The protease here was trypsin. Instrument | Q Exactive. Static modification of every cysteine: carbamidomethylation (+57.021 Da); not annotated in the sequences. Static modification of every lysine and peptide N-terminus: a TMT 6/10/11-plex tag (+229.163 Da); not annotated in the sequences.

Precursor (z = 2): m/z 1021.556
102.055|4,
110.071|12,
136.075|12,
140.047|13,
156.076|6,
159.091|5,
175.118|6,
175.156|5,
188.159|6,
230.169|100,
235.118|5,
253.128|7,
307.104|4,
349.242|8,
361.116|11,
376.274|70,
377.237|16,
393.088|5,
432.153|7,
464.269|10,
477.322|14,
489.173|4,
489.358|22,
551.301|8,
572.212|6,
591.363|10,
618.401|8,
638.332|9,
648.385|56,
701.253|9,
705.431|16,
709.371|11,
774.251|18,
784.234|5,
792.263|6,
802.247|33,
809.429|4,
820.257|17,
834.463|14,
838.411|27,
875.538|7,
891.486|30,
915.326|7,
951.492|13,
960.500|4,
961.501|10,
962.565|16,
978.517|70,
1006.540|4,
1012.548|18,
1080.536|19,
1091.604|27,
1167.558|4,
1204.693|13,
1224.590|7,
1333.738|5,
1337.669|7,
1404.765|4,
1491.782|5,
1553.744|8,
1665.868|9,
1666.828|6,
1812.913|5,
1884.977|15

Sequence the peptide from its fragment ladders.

With a charge of 2+, the precursor at m/z 1021.556 amounts to 2041.097 Da as a neutral molecule.

The y ions, taken from the C-terminus, build up from water plus a proton (19.018):
y1 376.274: +357.256 = K(+229.16)
y2 489.358: +113.084 = L/I
y3 618.401: +129.043 = E
y4 705.431: +87.030 = S
y6 875.538: +170.107 = possibly A + V, or G + L/I (order not shown)
y7 962.565: +87.027 = S
y8 1091.604: +129.039 = E
y9 1204.693: +113.089 = L/I
y10 1333.738: +129.045 = E
y11 1404.765: +71.027 = A
y 1665.868: +261.103 = possibly F + N (order not shown)
From the last y ion to the intact peptide (MH+): 376.24 = F with the terminal +229.16

For the b series, read from the N-terminus and start from a proton (1.007):
b1 377.237: +376.230 = F with the terminal +229.16
b2 464.269: +87.032 = S
b3 551.301: +87.032 = S
b4 638.332: +87.031 = S
b5 709.371: +71.039 = A
b6 838.411: +129.040 = E
b7 951.492: +113.081 = L/I
b8 1080.536: +129.044 = E
b9 1167.558: +87.022 = S
b10 1224.590: +57.032 = G
b11 1337.669: +113.079 = L/I
b13 1553.744: +216.075 = possibly D + T, or E + S (order not shown)
b14 1666.828: +113.084 = L/I
The last b ion falls 357.27 short of MH+ minus water, which corresponds to K(+229.16)

The peptide matched here is FSSSAEIESGLSEIK; its mass is calculated as 2041.098 Da. Telling L from I takes more than these masses.

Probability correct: 99%
Peak identities:
230.169	tag ion
376.274	y1
838.411	b6
1091.604	y8
489.358	y2
1080.536	b8
1012.548	prec-H2O 2+
377.237	b1
962.565	y7
705.431	y4
951.492	b7
1204.693	y9
709.371	b5
464.269	b2
638.332	b4
1665.868	y14
618.401	y3
1553.744	b13
551.301	b3
349.242	a1
1224.590	b10
1337.669	b11
875.538	y6
1666.828	b14
1333.738	y10
1404.765	y11
102.055	imm E
1167.558	b9